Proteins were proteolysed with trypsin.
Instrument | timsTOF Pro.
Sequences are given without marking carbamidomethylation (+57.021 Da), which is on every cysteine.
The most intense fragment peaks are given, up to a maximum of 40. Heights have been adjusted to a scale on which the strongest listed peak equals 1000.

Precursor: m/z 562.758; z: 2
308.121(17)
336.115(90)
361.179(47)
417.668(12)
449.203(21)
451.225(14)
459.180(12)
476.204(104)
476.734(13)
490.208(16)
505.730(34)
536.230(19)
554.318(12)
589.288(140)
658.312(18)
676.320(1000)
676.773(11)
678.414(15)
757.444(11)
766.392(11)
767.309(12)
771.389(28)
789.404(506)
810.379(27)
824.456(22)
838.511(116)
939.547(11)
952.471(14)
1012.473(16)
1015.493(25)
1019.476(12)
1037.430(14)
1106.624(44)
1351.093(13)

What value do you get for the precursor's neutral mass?
The value is 1123.501 Da, the product of (m/z − 1.00728) and 2.

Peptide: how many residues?
It contains 10 residues.

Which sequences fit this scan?
1) DGYISIDGER, 99%

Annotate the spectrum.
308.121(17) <a(3)>
336.115(90) <b(3)>
361.179(47) <y(3)>
417.668(12) <unassigned>
449.203(21) <b(4)>
451.225(14) <unassigned>
459.180(12) <y(4)-NH3>
476.204(104) <y(4)>
476.734(13) <y(8)++>
490.208(16) <unassigned>
505.730(34) <unassigned>
536.230(19) <b(5)>
554.318(12) <unassigned>
589.288(140) <y(5)>
658.312(18) <y(6)-H2O>
676.320(1000) <y(6)>
676.773(11) <unassigned>
678.414(15) <unassigned>
757.444(11) <unassigned>
766.392(11) <unassigned>
767.309(12) <unassigned>
771.389(28) <y(7)-H2O>
789.404(506) <y(7)>
810.379(27) <unassigned>
824.456(22) <unassigned>
838.511(116) <unassigned>
939.547(11) <unassigned>
952.471(14) <y(8)>
1012.473(16) <unassigned>
1015.493(25) <unassigned>
1019.476(12) <unassigned>
1037.430(14) <unassigned>
1106.624(44) <unassigned>
1351.093(13) <unassigned>

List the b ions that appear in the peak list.
b3, b4 and b5.

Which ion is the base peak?
At m/z 676.320: y(6), corresponding to the last 6 residues (SIDGER), charge 1+.

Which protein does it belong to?
DAGKc domain-containing protein (PDIGIT_LOCUS930, A0A9W4U354), residues 473 to 482.